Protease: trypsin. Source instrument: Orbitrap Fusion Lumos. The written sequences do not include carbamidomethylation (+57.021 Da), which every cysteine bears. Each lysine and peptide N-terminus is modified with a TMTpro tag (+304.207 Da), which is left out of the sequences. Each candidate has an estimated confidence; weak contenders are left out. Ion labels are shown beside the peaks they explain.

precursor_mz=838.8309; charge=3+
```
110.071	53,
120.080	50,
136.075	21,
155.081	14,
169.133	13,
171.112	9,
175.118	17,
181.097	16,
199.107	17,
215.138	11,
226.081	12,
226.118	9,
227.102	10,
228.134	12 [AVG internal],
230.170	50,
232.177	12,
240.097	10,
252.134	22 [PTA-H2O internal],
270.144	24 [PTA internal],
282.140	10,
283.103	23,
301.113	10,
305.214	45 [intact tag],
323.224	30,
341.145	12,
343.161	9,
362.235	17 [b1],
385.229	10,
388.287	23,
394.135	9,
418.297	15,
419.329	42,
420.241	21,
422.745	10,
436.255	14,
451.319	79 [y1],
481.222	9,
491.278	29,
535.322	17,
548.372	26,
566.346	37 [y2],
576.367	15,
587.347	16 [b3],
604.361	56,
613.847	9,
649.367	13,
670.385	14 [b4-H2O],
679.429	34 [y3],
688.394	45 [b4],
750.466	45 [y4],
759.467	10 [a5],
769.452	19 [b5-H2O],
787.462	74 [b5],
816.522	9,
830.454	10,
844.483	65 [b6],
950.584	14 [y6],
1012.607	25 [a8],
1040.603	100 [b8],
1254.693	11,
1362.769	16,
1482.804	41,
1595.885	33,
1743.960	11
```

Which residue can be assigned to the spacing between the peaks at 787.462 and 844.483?
The spacing comes out at 57.021. That corresponds to glycine (G), residue mass 57.021.

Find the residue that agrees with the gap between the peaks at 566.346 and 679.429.
With a residue mass of 113.084, leucine or isoleucine (L/I) matches the gap of 113.083.

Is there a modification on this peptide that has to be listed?
None to report.

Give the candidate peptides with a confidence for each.
GPQTVGPVPTAVGVSIAIDK 0.99

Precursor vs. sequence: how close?
Error in ppm: -0.2 (calculated m/z 838.8311).